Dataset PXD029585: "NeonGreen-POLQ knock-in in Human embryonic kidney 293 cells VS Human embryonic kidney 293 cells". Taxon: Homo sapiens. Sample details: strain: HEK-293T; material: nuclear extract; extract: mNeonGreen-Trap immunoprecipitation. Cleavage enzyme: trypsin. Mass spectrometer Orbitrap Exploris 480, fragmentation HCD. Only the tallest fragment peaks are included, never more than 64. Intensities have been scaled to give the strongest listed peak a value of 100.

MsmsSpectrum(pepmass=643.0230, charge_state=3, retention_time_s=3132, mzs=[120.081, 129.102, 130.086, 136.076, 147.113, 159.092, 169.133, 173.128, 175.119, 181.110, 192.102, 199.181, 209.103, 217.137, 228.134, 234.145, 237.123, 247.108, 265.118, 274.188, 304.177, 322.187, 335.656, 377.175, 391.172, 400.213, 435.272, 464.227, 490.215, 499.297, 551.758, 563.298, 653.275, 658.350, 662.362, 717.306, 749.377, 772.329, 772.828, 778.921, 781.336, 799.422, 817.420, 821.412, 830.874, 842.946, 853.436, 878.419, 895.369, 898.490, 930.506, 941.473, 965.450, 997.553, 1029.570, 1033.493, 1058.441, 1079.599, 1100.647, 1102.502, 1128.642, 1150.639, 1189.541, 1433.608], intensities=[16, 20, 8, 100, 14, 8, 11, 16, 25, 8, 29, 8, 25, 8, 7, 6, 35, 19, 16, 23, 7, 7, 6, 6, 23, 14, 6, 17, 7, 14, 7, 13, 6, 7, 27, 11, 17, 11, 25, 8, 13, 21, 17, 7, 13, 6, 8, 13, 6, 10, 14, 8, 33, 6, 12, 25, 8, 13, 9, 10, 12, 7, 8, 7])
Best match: LSREPSFIVVHYAGPVR [confident, 99%]
Modified residues: none | Calculated mass: 1926.0476 Da | Species: Homo sapiens | Measured neutral mass: 1926.047 Da | Order taken from the database: L1-F7, A13-G14
Fragment assignments: 175.119 = y1 +R | 274.188 = y2 +V | 499.297 = y5 +AGP | 662.362 = y6 +Y | 799.422 = y7 +H | 400.213 = y7^2 | 898.490 = y8 +V | 997.553 = y9 +V | 817.420 = b7 | 930.506 = b8 +I | 1029.570 = b9 +V | 1128.642 = b10 +V | 778.921 = b14^2 | 173.128 = a2 | 1100.647 = a10 | 120.081 = imm(F) | 136.076 = imm(Y)
Likely co-fragmented peptide: YTVQDESHSEWVSCVR [z=3] - 265.118 = b2 | 464.227 = y4 | 563.298 = y5 | 749.377 = y6 | 878.419 = y7 | 965.450 = y8 | 1102.502 = y9 | 1189.541 = y10 | 1433.608 = y12